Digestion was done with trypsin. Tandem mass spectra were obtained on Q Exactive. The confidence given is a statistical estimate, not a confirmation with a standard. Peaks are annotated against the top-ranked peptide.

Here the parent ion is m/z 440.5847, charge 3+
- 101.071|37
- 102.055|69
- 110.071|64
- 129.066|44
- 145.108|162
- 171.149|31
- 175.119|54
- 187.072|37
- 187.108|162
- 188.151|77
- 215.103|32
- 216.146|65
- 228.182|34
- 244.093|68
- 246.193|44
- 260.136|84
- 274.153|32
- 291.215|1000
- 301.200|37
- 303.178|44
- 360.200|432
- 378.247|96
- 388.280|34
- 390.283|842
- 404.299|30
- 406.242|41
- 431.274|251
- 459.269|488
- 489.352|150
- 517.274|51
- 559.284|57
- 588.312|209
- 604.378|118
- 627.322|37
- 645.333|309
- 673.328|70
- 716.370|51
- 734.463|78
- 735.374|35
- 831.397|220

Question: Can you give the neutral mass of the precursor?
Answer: With 1.00728 as the proton mass, (m/z − 1.00728) × 3 = 1318.732 Da.

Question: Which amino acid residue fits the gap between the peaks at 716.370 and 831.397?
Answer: They sit 115.027 apart, and that matches aspartate (D) (residue mass 115.027).

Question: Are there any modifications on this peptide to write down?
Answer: Yes. To report: an iTRAQ 4-plex tag on the N-terminus and an iTRAQ 4-plex tag on K11.

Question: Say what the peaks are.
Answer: 101.071 int(GA-CO), 102.055 E immonium, 129.066 int(GA), 145.108 intact tag, 187.072 int(EG), 187.108 int(DV-CO), 188.151 a1, 215.103 int(DV), 216.146 b1, 244.093 int(GAD), 291.215 y1, 303.178 b2, 360.200 b3, 390.283 y2, 431.274 a4, 459.269 b4, 489.352 y3, 588.312 b5, 604.378 y4, 627.322 b6-H2O, 645.333 b6, 716.370 b7, 831.397 b8

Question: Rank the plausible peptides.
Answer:
  [iTRAQ4plex]-ASGVEGADVVK[iTRAQ4plex] - very high

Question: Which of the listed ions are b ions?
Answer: b1, b2, b3, b4, b5, b6, b7 and b8.

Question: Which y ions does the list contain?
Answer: y1, y2, y3 and y4.

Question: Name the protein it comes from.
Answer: Hexokinase-1 (Hk1, P17710), residues 233 to 243.